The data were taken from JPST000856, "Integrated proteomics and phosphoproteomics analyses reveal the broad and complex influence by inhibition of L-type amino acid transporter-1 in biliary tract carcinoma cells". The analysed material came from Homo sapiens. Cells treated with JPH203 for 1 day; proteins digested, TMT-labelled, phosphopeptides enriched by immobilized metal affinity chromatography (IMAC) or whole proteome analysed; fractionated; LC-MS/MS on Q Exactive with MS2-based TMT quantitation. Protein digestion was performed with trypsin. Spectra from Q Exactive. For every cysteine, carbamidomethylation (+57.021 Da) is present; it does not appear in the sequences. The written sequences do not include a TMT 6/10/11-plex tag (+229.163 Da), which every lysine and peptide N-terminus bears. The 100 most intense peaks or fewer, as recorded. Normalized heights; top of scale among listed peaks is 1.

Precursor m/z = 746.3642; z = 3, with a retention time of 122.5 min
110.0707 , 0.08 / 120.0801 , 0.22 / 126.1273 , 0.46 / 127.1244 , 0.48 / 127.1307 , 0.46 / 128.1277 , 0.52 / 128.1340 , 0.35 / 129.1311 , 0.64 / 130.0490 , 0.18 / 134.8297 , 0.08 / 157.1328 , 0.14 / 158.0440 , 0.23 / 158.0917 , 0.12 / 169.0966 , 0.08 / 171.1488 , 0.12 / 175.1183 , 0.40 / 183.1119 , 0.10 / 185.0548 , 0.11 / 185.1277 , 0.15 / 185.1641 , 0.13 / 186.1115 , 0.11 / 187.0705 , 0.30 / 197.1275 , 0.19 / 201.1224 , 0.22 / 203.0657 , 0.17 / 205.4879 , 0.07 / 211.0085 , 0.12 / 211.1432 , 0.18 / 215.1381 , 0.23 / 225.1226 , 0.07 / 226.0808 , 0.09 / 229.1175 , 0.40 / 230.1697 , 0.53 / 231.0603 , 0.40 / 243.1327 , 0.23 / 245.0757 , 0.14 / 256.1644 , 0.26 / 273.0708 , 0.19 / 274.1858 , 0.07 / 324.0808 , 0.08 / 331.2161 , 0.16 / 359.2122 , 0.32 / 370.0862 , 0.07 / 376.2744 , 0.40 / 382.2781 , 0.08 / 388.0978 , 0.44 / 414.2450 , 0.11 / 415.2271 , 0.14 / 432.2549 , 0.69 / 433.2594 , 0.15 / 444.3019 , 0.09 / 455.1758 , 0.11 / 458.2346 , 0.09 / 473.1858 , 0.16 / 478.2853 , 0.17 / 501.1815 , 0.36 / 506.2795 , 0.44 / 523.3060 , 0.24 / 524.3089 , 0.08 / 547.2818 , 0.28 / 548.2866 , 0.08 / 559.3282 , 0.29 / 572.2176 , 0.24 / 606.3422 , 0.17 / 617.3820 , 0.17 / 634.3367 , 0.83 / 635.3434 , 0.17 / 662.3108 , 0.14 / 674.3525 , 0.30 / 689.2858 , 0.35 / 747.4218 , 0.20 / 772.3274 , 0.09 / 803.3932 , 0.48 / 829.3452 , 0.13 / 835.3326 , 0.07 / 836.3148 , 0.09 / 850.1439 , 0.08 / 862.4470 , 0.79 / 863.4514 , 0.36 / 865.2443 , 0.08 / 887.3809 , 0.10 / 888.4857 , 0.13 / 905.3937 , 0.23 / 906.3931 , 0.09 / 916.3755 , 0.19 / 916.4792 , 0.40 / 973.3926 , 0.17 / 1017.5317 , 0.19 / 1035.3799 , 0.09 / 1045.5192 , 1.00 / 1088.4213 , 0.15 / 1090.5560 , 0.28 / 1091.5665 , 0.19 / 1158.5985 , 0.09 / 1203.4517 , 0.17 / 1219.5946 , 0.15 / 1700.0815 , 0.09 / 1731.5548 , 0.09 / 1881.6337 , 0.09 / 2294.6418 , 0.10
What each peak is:
y1 175.12
y2 274.19
y4 432.25
y5 547.28
y6 662.31
y8 905.39
b1 359.21
b2 506.28
b3 634.34
b5 862.45
b7 1090.56
b8 1219.59
y1-17 158.09
y4-18 414.25
y4-17 415.23
y8-18 887.38
a1 331.22
a2 478.29
a3 606.34
DLDE internal 473.19
F immonium 120.08
intact tag 230.17
reporter 126.13
reporter 127.12
reporter 127.13
reporter 128.13
reporter 128.13
reporter 129.13
y4 13C 433.26
y5 13C 548.29
b3 13C 635.34
b5 13C 863.45
y8 13C 906.39
b7 13C 1091.57
Sequences that fit:
#1 EFQLDLDEIENDN(deam)GTVR - 99%
PTMs: deamidation on N13
Calculated monoisotopic mass: 2236.0698 Da
Intensity explained: 46%